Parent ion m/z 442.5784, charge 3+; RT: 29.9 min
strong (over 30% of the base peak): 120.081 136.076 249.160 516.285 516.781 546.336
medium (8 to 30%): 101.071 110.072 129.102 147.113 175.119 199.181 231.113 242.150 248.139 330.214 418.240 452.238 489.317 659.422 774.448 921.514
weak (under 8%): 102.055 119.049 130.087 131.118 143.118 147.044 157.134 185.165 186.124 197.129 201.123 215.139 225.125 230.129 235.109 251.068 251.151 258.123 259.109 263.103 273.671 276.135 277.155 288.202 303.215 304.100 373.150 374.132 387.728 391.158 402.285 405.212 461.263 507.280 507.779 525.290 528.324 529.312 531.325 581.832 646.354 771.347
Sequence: YIQFDLGSVRK, very strong
Calculated monoisotopic mass: 1324.7139 Da; Matched intensity: 75%; Observed mass: 1324.713 Da; Residues the ladder does not order: none
Peak assignments: 147.113 is y(1); 303.215 is y(2); 402.285 is y(3); 489.317 is y(4); 546.336 is y(5); 273.671 is y(5)++; 659.422 is y(6); 330.214 is y(6)++; 774.448 is y(7); 387.728 is y(7)++; 921.514 is y(8); 461.263 is y(8)++; 525.290 is y(9)++; 581.832 is y(10)++; 277.155 is b(2); 405.212 is b(3); 129.102 is y(1)-H2O; 130.087 is y(1)-NH3; 528.324 is y(5)-H2O; 529.312 is y(5)-NH3; 516.285 is y(9)-H2O++; 516.781 is y(9)-NH3++; 249.160 is a(2); 235.109 is internal FD-CO; 242.150 is internal IQ; 248.139 is internal QF-CO; 263.103 is internal FD; 276.135 is internal QF; 391.158 is internal QFD; 101.071 is Imm-Q; 120.081 is Imm-F; 136.076 is Imm-Y

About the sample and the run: Source species: Pocillopora acuta. Sample details: material: whole larvae (pool of 10); time: planula larva. The enzyme used for digestion was trypsin. Measured on Q Exactive HF (HCD).